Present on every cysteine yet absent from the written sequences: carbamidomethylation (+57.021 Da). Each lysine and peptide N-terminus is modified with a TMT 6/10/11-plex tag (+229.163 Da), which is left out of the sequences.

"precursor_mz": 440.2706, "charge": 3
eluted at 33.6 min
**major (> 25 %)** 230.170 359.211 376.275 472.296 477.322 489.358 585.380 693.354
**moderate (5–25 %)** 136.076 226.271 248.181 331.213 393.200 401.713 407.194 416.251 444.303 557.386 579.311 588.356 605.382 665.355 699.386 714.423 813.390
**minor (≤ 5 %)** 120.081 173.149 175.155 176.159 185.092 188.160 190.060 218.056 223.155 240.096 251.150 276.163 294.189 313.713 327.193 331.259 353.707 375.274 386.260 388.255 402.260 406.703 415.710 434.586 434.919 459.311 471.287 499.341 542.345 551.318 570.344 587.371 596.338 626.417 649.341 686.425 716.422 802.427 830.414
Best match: ELIEQTK
Certainty: near certain
PTMs: only the fixed ones
Chemical formula: C53[13C]8H105N11[15N]2O18
Theoretical neutral mass: 1317.7910 Da
Precursor mass error: -0.8 ppm
Intensity explained: 55%
Bonds covered: 6 of 6
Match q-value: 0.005
Species: Homo sapiens
Measured neutral mass: 1317.790 Da
Residues whose order the peaks leave open: none
Peak labels: intact tag 230.170, y3-H2O^2+ 294.189, b1 359.211, y1 376.275, a2 444.303, y2-H2O 459.311, b2 472.296, y2 477.322, a3 557.386, b3 585.380, y3-H2O 587.371, y3-NH3 588.356, y3 605.382, a4 686.425, b4 714.423

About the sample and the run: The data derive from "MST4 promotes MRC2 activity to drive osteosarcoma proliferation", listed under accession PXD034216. Organism: Homo sapiens. The sample: strain: SaOS-2; material: osteosarcoma cells; tmt mix: MST4 overexpression and empty vector control, three replicates each. The protease here was trypsin. Data were collected with HCD fragmentation on Orbitrap Fusion.